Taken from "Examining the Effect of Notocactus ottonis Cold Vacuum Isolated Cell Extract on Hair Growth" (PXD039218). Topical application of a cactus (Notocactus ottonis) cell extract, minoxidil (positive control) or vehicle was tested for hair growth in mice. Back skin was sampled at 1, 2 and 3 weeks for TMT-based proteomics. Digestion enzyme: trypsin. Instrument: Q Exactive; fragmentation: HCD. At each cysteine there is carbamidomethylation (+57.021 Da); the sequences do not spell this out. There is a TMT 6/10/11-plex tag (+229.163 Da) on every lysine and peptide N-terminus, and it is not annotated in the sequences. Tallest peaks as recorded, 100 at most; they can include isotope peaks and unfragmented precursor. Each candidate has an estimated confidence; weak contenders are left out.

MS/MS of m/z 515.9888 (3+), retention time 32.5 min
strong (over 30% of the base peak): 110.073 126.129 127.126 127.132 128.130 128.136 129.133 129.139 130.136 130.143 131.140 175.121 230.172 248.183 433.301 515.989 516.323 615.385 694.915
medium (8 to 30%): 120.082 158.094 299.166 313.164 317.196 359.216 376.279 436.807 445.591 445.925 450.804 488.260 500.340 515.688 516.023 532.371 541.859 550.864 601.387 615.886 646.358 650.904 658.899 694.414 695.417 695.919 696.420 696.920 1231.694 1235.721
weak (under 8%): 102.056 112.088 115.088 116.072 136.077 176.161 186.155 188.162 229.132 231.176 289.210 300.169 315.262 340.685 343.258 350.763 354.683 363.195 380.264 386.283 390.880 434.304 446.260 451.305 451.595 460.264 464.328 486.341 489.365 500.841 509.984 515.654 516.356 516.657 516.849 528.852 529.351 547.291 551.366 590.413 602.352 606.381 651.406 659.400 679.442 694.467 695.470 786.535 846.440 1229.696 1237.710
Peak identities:
- 102.056: imm. E
- 112.088: imm. R-17
- 126.129: tag reporter
- 127.126: tag reporter
- 127.132: tag reporter
- 128.130: tag reporter
- 128.136: tag reporter
- 129.133: tag reporter
- 129.139: tag reporter
- 130.136: tag reporter
- 130.143: tag reporter
- 131.140: tag reporter
- 158.094: y1-17
- 175.121: y1
- 229.132: y2-17
- 230.172: intact tag
- 231.176: intact tag 13C
- 315.262: a1
- 317.196: y3
- 343.258: b1
- 350.763: b2^2
- 386.283: b3^2
- 450.804: b4^2
- 451.305: b4^2 13C
- 500.340: b5^2
- 500.841: b5^2 13C
- 509.984: p-18^3
- 515.989: p^3
- 516.323: p^3 13C
- 516.657: p^3 13C2
- 541.859: b6-18^2
- 547.291: y5
- 550.864: b6^2
- 551.366: b6^2 13C
- 602.352: y9^2
- 606.381: b7-18^2
- 615.385: b7^2
- 615.886: b7^2 13C
- 646.358: y6
- 650.904: b8^2
- 651.406: b8^2 13C
- 846.440: y8
Candidates: {"LKAEVTEAAR": "confident, 99%"}
Chemical formula: C62[13C]8H122N16[15N]2O20; Mass error: +9.9 ppm; Explained intensity: 66%; From protein: Plectin (Plec, Q9QXS1); Protein positions: 2357-2366; Observed mass: 1544.945 Da; Order taken from the database: none